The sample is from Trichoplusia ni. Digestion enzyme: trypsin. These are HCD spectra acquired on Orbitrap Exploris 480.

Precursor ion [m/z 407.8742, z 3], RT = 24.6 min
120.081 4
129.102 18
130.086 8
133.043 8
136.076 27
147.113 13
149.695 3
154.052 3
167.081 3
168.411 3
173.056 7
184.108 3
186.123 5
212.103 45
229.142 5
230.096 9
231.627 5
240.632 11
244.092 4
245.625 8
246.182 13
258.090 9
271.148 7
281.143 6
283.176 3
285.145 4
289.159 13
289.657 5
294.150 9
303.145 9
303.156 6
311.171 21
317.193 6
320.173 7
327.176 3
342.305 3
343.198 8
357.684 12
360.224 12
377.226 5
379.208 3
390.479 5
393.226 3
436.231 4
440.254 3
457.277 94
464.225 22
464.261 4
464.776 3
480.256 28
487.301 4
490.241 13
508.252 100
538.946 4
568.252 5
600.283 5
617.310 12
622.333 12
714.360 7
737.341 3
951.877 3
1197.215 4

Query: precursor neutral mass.
(m/z − 1.00728) × 3 = 1220.601 Da.

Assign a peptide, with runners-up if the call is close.
YRSTPC(cam)PNVK (very high, 99%)

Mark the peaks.
129.102 -> y1-H2O, 130.086 -> y1-NH3, 133.043 -> C(cam) immonium, 136.076 -> Y immonium, 147.113 -> y1, 184.108 -> PN-CO internal, 212.103 -> PN internal, 229.142 -> y4^2+, 230.096 -> PC(cam)-CO internal, 245.625 -> b4-H2O^2+, 246.182 -> y2, 258.090 -> PC(cam) internal, 294.150 -> b5-H2O^2+, 303.145 -> b2-NH3, 303.156 -> b5^2+, 311.171 -> PNV internal, 320.173 -> b2, 343.198 -> y3-NH3, 357.684 -> y6^2+, 360.224 -> y3, 379.208 -> a3, 440.254 -> y4-NH3, 457.277 -> y4, 480.256 -> a4, 490.241 -> b4-H2O, 508.252 -> b4, 568.252 -> PC(cam)PNV internal, 600.283 -> y5-NH3, 617.310 -> y5, 714.360 -> y6

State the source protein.
E3 ubiquitin-protein ligase UNKL isoform X1 (LOC113492193, A0A7E5VAM7), residues 238 to 247.

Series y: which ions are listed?
y1, y2, y3, y4, y5 and y6.

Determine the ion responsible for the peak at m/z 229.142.
The signal at m/z 229.142 corresponds to y4^2+, namely the last 4 residues (PNVK), charge 2+.

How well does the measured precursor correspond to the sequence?
Theoretical m/z = 407.8730, thus error = +2.9 ppm.